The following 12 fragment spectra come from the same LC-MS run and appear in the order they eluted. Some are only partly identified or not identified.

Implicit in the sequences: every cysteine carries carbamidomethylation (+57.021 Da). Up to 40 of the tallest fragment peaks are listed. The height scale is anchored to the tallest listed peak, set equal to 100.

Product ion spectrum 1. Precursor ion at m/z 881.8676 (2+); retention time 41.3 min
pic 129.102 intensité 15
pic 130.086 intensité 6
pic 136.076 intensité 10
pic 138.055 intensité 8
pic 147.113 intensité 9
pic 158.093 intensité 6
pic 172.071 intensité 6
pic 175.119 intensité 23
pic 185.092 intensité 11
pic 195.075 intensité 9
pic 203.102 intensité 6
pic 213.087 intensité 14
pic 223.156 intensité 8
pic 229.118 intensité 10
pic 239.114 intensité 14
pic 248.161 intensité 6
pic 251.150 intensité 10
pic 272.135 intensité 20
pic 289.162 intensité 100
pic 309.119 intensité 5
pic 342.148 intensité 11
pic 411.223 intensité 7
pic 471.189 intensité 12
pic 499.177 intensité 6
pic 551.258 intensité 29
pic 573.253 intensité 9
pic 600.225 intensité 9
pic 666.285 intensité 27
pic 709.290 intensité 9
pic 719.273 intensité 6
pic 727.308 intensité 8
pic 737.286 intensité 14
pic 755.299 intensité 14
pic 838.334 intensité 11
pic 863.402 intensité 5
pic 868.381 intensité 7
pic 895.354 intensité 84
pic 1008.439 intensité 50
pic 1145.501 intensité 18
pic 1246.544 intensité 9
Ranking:
1. [+42.0106]-STNGDTHLGGDDFDNR (very likely, 85%)
Labelled peaks:
289.162 y2
895.354 y8
1008.439 y9
551.258 y4
666.285 y5
175.119 y1
272.135 y2-NH3
1145.501 y10
737.286 b7-H2O
239.114 TH internal
755.299 b7
213.087 b2-H2O
838.334 y7
251.150 HL internal
573.253 y10²⁺
1246.544 y11
600.225 b6-H2O
223.156 HL-CO internal
868.381 b8
499.177 b5-H2O
172.071 NG internal
158.093 y1-NH3
203.102 a2

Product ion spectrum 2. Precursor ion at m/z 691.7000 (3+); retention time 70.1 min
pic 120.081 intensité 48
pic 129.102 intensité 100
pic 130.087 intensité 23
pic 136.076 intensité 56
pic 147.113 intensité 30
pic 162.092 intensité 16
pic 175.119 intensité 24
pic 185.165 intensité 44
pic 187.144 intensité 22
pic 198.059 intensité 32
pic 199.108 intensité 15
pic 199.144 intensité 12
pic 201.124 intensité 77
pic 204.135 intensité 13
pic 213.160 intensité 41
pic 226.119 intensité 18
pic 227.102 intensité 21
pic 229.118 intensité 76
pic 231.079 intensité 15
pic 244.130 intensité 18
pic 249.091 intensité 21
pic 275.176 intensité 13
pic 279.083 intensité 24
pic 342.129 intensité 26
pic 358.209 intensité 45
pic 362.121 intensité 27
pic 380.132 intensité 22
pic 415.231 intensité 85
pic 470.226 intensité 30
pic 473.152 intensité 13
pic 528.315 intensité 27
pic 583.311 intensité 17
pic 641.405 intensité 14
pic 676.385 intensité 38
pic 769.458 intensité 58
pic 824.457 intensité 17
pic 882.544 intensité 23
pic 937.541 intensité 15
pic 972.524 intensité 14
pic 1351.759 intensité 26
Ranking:
1. VEMM[+15.9949]TIPEDKIGALIGPGGK as its M+1 isotope (likely, 65%)
2. VEM[+15.9949]MTIPEDKIGALIGPGGK as its M+1 isotope (long shot, 35%)
Labelled peaks, assuming the first:
129.102 y1-H2O
415.231 y5
201.124 a2
229.118 b2
769.458 y9
358.209 y4
676.385 y14²⁺
470.226 PEDK internal
147.113 y1
528.315 y6
362.121 MM[+15.9949]T-H2O internal
1351.759 y14
342.129 PED internal
279.083 MM[+15.9949] internal
130.087 y1-NH3
882.544 y10
380.132 MM[+15.9949]T internal
227.102 PE internal
249.091 M[+15.9949]T internal
244.130 y3-NH3
583.311 PEDKI internal
199.108 PE-CO internal
231.079 M[+15.9949]T-H2O internal
641.405 y7
204.135 y2

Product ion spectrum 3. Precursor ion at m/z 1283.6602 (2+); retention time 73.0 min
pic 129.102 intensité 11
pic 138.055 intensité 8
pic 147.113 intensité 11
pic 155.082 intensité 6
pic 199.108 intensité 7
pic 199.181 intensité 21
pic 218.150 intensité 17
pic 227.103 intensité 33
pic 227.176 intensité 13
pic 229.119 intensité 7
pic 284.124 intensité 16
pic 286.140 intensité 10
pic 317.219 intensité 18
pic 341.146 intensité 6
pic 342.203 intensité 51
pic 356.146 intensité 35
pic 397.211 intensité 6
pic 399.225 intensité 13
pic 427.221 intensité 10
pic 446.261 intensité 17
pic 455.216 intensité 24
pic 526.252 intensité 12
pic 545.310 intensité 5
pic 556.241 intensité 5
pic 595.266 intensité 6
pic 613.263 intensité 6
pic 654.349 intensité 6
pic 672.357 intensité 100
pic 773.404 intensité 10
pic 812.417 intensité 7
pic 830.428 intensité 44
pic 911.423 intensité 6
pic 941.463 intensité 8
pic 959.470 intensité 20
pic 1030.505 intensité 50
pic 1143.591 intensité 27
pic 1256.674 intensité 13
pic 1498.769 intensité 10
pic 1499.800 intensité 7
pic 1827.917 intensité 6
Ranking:
1. IIDLGPEGGTNGGQIIAEGTPEEVAK as its M+1 isotope (near certain, 99%)
Labelled peaks:
672.357 y6
342.203 b3
1030.505 y10
830.428 y8
356.146 PEE internal
227.103 PE internal
1143.591 y11
455.216 PEEV internal
199.181 a2
959.470 y9
317.219 y3
446.261 y4
218.150 y2
284.124 GPE internal
1256.674 y12
227.176 b2
399.225 IDLG internal
526.252 PEEVA internal
129.102 y1-H2O
147.113 y1
773.404 y7
286.140 DLG internal
1498.769 y15
941.463 y9-H2O
229.119 ID internal
199.108 TP internal
812.417 y8-H2O
341.146 GPEG internal
1827.917 y19
155.082 GP internal
397.211 LGPE internal
654.349 y6-H2O
556.241 PEGGTN internal

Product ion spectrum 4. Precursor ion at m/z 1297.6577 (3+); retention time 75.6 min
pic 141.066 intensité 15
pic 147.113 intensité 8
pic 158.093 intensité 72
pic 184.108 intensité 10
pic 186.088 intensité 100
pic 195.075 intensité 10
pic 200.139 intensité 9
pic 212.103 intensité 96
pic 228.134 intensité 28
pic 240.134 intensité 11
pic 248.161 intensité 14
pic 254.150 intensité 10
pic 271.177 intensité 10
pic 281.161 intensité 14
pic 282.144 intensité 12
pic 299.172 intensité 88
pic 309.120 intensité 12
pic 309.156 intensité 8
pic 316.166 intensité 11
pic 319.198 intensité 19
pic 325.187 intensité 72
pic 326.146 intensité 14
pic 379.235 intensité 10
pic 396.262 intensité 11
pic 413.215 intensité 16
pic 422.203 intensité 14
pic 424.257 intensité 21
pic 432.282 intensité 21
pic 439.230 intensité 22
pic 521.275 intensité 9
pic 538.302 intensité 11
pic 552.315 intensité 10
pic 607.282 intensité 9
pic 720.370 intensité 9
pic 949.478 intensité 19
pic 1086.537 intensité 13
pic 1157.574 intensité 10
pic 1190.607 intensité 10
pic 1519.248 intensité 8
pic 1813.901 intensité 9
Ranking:
1. NAINPNLVQTTENTPAFIHGGPFANIAHGCNSVIATK as its M+2 isotope (very likely, 85%)
Labelled peaks:
186.088 b2
212.103 NP internal
299.172 b3
158.093 a2
325.187 INP internal
228.134 IN internal
439.230 INPN internal
432.282 y4
424.257 PNLV internal
949.478 y9
319.198 y3
413.215 b4
281.161 b3-H2O
326.146 NPN internal
248.161 y2
1086.537 y10
282.144 b3-NH3
316.166 PAF internal
552.315 PNLVQ internal
271.177 a3
184.108 NP-CO internal
1157.574 y11
200.139 IN-CO internal
1813.901 y18
607.282 b6-NH3
720.370 b7-NH3
147.113 y1

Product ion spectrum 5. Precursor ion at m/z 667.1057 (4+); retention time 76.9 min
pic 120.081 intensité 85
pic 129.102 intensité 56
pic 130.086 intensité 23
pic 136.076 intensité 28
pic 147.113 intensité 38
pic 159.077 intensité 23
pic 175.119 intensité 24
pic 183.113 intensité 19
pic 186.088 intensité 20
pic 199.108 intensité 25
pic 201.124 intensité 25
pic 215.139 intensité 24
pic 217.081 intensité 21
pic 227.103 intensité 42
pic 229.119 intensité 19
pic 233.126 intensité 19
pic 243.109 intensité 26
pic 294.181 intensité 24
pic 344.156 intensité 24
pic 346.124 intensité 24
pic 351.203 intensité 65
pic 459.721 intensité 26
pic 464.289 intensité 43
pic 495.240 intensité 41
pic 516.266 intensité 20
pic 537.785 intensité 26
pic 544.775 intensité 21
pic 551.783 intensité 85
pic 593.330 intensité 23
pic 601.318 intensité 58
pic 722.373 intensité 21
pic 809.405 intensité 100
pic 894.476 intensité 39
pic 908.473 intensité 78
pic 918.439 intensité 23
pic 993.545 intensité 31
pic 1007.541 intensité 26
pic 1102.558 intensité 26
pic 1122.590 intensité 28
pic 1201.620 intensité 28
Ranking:
1. RKEM[+15.9949]LEDIAVLTGGQVVSEELGFK as its M+1 isotope (near certain, 99%)
Labelled peaks:
809.405 y7
120.081 Imm-F
551.783 b9²⁺
908.473 y8
351.203 y3
601.318 b10²⁺
129.102 y1-H2O
464.289 y4
147.113 y1
1201.620 b10
459.721 b7²⁺
1007.541 y9
243.109 GGQ internal
1102.558 b9
201.124 DI-CO internal
346.124 SEE internal
344.156 TGGQ internal
215.139 LT internal
294.181 y2
918.439 b7
593.330 y5
159.077 TG internal
130.086 y1-NH3
217.081 SE internal
722.373 y6
516.266 b8²⁺
186.088 GQ internal
229.119 DI internal

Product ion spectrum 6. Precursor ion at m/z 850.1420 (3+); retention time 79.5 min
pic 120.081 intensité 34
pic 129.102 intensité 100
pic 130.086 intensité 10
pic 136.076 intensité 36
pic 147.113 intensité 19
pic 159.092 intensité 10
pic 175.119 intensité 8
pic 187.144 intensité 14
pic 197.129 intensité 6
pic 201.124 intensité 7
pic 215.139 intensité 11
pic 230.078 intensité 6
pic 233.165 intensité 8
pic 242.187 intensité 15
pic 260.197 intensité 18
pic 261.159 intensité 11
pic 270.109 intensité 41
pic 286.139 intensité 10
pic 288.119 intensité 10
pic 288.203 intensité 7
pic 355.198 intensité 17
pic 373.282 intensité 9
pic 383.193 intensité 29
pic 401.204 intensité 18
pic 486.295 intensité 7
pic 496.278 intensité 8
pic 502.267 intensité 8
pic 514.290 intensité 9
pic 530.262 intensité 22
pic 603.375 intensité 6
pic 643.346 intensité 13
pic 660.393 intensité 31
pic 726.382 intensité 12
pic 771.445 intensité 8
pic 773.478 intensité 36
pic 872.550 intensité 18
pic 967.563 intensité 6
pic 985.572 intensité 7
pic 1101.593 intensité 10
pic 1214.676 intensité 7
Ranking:
1. LKPGDIFITIGAGDNYVLGTEILK as its M+1 isotope (very likely, 90%)
Labelled peaks:
129.102 y1-H2O
270.109 PGD internal
773.478 y7
136.076 Imm-Y
120.081 Imm-F
660.393 y6
383.193 PGDI internal
530.262 PGDIF internal
147.113 y1
872.550 y8
401.204 LGTE internal
260.197 y2
242.187 b2
187.144 y3²⁺
643.346 PGDIFI internal
261.159 IF internal
215.139 IT internal
130.086 y1-NH3
286.139 GDI internal
288.119 GTE internal
373.282 y3
233.165 IF-CO internal
771.445 b7
985.572 b9
967.563 b9-H2O
197.129 IT-H2O internal
230.078 DN internal
603.375 y5

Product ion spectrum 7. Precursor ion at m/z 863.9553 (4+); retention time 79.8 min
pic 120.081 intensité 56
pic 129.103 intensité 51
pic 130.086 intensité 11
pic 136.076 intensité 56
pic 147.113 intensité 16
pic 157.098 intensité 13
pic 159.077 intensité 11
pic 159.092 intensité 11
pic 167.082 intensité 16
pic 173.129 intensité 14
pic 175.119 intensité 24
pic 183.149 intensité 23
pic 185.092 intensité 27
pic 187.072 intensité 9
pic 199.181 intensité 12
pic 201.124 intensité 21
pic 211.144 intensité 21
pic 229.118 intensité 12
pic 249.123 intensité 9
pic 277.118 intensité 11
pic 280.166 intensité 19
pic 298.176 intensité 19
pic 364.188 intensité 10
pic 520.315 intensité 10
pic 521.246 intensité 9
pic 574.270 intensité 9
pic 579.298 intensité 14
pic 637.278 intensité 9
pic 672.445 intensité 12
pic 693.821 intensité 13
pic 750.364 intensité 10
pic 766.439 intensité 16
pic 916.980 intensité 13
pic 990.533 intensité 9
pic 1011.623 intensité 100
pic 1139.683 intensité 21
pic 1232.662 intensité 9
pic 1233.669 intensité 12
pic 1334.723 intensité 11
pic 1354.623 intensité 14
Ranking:
1. LPSIYVFTHDSIFVGEDGPTHQPIELLASLR as its M+1 isotope (very likely, 90%)
Labelled peaks:
1011.623 y9
136.076 Imm-Y
120.081 Imm-F
129.103 VG-CO internal
185.092 PS internal
175.119 y1
183.149 a2
201.124 SI internal
1139.683 y10
211.144 b2
280.166 b3-H2O
298.176 b3
766.439 y14²⁺
167.082 PS-H2O internal
173.129 SI-CO internal
916.980 y17²⁺
157.098 VG internal
672.445 y6
159.077 AS internal
364.188 SIY internal
249.123 FT internal
187.072 GE internal

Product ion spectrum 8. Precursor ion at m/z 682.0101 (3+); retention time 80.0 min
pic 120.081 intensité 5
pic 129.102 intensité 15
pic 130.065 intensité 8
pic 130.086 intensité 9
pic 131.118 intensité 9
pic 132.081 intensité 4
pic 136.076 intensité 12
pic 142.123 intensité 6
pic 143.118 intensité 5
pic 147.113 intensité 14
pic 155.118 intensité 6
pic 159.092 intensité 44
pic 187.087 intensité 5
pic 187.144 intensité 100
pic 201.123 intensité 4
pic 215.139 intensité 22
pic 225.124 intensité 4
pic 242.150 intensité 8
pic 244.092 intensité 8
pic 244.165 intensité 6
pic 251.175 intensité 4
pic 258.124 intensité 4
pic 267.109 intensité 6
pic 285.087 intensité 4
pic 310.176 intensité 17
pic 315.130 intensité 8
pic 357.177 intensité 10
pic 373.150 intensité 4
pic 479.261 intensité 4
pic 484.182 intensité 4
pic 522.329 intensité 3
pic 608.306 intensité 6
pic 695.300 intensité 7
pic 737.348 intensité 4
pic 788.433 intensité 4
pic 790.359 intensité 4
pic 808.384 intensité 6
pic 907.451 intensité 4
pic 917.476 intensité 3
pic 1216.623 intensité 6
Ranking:
1. [+26.0157]-IKWGDTLWDLSETYYK (toss-up, 40%)
Labelled peaks:
159.092 Imm-W
310.176 y2
129.102 y1-H2O
147.113 y1
136.076 Imm-Y
130.086 y1-NH3
790.359 y6
251.175 b2-NH3

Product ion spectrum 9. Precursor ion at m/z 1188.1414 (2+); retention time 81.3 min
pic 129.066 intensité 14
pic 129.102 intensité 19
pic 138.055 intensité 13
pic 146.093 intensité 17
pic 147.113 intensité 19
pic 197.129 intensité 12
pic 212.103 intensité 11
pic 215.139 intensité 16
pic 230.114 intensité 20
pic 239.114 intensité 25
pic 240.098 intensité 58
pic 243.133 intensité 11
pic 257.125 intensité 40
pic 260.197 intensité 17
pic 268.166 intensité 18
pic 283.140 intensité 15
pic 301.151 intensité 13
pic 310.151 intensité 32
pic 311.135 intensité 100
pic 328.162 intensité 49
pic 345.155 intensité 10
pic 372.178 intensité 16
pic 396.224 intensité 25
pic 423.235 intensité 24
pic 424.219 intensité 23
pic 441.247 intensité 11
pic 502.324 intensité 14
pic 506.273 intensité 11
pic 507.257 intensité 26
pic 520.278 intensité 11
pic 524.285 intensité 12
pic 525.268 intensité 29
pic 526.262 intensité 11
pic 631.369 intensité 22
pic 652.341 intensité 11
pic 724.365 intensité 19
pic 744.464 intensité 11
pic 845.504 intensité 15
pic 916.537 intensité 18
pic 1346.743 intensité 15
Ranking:
1. QQALTQATSVTETVATIEQ[+0.9840]IIK as its M+1 isotope (very likely, 90%)
Labelled peaks:
311.135 b3-NH3
240.098 b2-NH3
328.162 b3
257.125 b2
310.151 b3-H2O
525.268 b5-NH3
239.114 b2-H2O
423.235 b4-H2O
424.219 b4-NH3
631.369 y5
230.114 TQ internal
129.102 y1-H2O
147.113 y1
724.365 b7-NH3
916.537 y8
260.197 y2
215.139 LT internal
372.178 IEQ[+0.9840] internal
283.140 TQA-H2O internal
845.504 y7
1346.743 y12
502.324 y4
301.151 TQA internal
524.285 b5-H2O
197.129 LT-H2O internal
243.133 IE internal
652.341 b6-H2O
212.103 TQ-H2O internal
441.247 b4

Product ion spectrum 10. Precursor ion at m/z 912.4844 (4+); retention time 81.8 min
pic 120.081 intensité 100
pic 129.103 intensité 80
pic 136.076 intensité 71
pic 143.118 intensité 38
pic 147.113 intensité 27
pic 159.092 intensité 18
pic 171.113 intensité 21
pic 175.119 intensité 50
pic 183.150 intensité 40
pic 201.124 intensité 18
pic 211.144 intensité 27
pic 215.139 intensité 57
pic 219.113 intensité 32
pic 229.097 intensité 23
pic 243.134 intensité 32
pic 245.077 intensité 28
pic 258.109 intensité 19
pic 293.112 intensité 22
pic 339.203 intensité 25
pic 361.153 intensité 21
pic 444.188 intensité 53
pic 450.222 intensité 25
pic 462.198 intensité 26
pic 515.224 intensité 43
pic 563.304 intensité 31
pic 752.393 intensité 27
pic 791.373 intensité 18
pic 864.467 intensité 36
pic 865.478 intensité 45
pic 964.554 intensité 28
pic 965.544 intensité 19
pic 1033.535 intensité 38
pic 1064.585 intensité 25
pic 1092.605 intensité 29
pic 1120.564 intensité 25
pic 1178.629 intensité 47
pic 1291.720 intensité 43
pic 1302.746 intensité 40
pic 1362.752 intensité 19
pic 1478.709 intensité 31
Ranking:
1. IEDEEQLISSLKDLIEAIKTQESPEELNLYR as its M+1 isotope (toss-up, 60%)
Labelled peaks:
136.076 Imm-Y
215.139 a2
175.119 y1
1033.535 y8
243.134 b2
1478.709 y12
1120.564 y9

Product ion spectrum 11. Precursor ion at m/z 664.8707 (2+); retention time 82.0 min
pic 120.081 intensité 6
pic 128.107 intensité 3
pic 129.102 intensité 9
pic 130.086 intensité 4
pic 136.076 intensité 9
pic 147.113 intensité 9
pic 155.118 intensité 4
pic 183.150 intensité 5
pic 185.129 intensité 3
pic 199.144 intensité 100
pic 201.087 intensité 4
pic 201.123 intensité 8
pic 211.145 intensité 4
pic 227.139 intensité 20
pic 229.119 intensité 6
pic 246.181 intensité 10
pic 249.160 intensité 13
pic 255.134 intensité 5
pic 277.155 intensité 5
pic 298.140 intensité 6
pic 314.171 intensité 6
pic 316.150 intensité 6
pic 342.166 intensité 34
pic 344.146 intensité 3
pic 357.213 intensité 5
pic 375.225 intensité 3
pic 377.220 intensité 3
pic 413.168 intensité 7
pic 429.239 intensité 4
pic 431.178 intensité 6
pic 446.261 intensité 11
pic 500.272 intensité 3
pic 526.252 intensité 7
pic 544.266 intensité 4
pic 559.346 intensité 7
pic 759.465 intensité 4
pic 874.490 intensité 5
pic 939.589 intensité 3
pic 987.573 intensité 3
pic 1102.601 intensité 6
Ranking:
1. [+26.0157]-SLDLDSIIAEVK (very likely, 85%)
Labelled peaks:
199.144 a2
342.166 b3
227.139 b2
446.261 y4
246.181 y2
147.113 y1
129.102 y1-H2O
201.123 SI internal
559.346 y5
431.178 DLDS internal
298.140 LDS-H2O internal
1102.601 y10
229.119 LD internal
316.150 LDS internal
314.171 a3
874.490 y8
357.213 y3-H2O
130.086 y1-NH3
429.239 y4-NH3
759.465 y7
201.087 AE internal
344.146 DLD internal
375.225 y3
185.129 IA internal
987.573 y9

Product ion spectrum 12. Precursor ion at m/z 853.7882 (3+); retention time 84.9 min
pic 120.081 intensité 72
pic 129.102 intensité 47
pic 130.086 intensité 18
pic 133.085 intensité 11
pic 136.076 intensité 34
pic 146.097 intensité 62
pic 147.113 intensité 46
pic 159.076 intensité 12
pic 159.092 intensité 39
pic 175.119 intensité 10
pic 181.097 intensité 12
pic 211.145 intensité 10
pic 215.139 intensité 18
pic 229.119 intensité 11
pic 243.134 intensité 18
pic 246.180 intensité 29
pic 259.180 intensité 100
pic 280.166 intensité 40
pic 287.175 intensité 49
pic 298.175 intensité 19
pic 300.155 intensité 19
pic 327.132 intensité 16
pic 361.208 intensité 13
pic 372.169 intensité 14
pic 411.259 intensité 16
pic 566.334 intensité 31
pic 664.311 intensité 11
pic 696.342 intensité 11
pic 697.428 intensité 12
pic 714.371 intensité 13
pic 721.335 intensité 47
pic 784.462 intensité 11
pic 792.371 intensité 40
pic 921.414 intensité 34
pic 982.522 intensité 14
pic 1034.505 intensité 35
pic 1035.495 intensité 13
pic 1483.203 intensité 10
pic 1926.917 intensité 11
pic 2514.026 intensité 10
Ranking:
1. [+26.0157]-LFPTVLSSEILDALIEAGSTDDVK (long shot, 35%)
Labelled peaks:
259.180 a2
120.081 Imm-F
287.175 b2
129.102 y1-H2O
721.335 y7
147.113 y1
792.371 y8
280.166 PTV-H2O internal
1034.505 y10
921.414 y9
566.334 b5-H2O
246.180 y2
298.175 PTV internal
300.155 LDA internal
130.086 y1-NH3
215.139 EI-CO internal
243.134 EI internal
411.259 PTVL internal
982.522 b9-H2O
361.208 y3
697.428 b6
229.119 LD internal
784.462 b7
664.311 y6

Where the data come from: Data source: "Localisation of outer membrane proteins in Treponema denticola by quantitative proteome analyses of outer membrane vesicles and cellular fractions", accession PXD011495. Material from Treponema denticola ATCC 35405 was analysed. Sample details: strain: ATCC 35405. Proteins were digested with trypsin. Fragment spectra were generated by HCD and measured on Q Exactive.